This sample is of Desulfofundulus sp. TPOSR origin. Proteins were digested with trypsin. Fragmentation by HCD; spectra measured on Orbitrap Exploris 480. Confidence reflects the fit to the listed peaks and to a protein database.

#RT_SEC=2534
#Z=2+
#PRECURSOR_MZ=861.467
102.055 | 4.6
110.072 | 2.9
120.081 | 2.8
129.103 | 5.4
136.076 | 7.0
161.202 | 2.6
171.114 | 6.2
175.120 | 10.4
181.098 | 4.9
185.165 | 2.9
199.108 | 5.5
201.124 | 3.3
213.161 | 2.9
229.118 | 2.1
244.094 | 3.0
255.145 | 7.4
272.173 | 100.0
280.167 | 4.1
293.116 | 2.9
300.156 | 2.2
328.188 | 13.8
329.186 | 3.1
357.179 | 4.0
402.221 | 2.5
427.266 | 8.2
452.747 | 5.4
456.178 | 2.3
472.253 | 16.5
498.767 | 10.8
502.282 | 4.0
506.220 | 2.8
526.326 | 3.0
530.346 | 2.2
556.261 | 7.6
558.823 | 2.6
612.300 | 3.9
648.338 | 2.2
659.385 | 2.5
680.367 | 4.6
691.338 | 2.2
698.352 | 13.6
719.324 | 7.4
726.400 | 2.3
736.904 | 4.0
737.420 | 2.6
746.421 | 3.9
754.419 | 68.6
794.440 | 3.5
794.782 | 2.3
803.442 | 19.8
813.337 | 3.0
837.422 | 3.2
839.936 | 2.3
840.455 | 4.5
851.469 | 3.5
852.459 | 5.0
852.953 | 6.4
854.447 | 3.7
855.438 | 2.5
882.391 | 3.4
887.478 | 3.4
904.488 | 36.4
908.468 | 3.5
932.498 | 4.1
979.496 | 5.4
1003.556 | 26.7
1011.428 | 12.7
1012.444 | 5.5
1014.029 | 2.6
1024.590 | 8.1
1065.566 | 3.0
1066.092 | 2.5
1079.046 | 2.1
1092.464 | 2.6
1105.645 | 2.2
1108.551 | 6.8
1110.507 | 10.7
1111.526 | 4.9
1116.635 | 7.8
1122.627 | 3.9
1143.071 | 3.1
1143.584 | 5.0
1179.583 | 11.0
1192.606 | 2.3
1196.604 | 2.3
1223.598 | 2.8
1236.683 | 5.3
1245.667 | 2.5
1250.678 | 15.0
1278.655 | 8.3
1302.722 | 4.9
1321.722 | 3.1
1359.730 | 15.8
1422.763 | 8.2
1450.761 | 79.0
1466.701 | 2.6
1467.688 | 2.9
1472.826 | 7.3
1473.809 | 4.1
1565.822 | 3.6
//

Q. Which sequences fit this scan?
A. VDLVVAEAARPEAEPR
Estimated confidence: confident, 99%

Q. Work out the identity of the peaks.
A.
m/z 175.120: y1
m/z 272.173: y2
m/z 472.253: y4
m/z 698.352: y6
m/z 854.447: y7
m/z 498.767: y9^2
m/z 1196.604: y11
m/z 648.338: y12^2
m/z 754.419: y14^2
m/z 328.188: b3
m/z 526.326: b5
m/z 726.400: b7
m/z 1024.590: b10
m/z 1250.678: b12
m/z 1321.722: b13
m/z 1450.761: b14
m/z 255.145: y2-NH3
m/z 837.422: y7-NH3
m/z 908.468: y8-NH3
m/z 979.496: y9-NH3
m/z 1108.551: y10-NH3
m/z 1179.583: y11-NH3
m/z 1278.655: y12-NH3
m/z 1422.763: a14
m/z 852.459: precursor-H2O^2
m/z 852.953: precursor-NH3^2
m/z 171.114: VA internal
m/z 185.165: LV-CO internal
m/z 201.124: DL-CO internal
m/z 213.161: LV internal
m/z 229.118: DL internal
m/z 300.156: VAE internal
m/z 102.055: imm E

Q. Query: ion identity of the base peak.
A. mz=272.173; ion=y2; description=the last 2 residues (PR), charge 1+

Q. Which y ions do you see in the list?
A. y1, y2, y4, y6, y7, y9, y11, y12 and y14.

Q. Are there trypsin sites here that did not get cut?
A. Zero missed sites.